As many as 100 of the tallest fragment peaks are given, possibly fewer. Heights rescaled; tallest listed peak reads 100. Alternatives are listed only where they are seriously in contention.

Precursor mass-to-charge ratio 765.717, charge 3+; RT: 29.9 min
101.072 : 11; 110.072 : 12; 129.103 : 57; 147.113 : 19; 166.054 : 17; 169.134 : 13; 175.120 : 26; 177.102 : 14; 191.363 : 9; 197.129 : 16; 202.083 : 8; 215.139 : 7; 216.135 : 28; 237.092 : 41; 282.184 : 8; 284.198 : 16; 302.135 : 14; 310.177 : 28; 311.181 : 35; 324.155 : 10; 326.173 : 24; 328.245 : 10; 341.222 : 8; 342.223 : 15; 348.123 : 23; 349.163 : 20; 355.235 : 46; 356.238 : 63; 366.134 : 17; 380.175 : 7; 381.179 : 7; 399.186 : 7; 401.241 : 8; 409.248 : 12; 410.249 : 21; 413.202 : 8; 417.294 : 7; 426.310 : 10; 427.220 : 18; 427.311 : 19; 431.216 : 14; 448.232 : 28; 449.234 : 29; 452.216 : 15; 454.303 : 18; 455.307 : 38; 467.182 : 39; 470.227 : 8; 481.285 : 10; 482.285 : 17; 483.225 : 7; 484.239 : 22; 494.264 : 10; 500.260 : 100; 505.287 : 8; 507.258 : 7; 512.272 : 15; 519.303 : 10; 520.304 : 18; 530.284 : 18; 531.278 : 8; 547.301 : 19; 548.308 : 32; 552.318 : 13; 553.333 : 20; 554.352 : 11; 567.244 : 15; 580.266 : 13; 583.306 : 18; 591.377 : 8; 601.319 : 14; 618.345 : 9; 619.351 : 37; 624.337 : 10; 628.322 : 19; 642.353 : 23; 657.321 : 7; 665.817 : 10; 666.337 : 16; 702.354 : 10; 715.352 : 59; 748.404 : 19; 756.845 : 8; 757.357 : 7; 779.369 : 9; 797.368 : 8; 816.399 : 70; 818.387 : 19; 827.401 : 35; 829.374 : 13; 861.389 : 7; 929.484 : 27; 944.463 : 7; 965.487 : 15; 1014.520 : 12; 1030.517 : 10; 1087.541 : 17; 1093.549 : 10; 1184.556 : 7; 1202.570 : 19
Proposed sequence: SKPVETPPEQN(deam)GTLTSQPNNR - 98%
Mods: deamidation on N11 | Molecular formula: C95H155N29O37 | Calculated mass: 2294.1139 Da | Explained intensity: 33% | Bond coverage: 12 of 20 | Species: Homo sapiens | Order not fixed by the main ion series: S1-K2, P3-T6, P7-E9, P18-N20
Ion assignments:
m/z 101.072: imm Q
m/z 175.120: y1
m/z 216.135: b2
m/z 324.155: internal-PPE
m/z 326.173: internal-PVE
m/z 427.220: internal-PVET
m/z 452.216: internal-PPEQ
m/z 483.225: y4-NH3
m/z 500.260: y4
m/z 507.258: y9-NH3++
m/z 567.244: internal-PPEQN(deam)
m/z 624.337: b6-H2O
m/z 628.322: y5
m/z 642.353: b6
m/z 665.817: y12++
m/z 715.352: y6
m/z 816.399: y7
m/z 818.387: y15-H2O++
m/z 827.401: y15++
m/z 929.484: y8
m/z 965.487: b9
m/z 1030.517: y9
m/z 1087.541: y10
m/z 1093.549: b10
m/z 1184.556: y11-H2O
m/z 1202.570: y11

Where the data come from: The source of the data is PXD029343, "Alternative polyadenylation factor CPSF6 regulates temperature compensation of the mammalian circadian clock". The origin of the sample is Homo sapiens. Recorded for this sample: strain: U-2 OS; material: cells. The protease used was trypsin. Fragmentation by HCD; spectra measured on Q Exactive HF.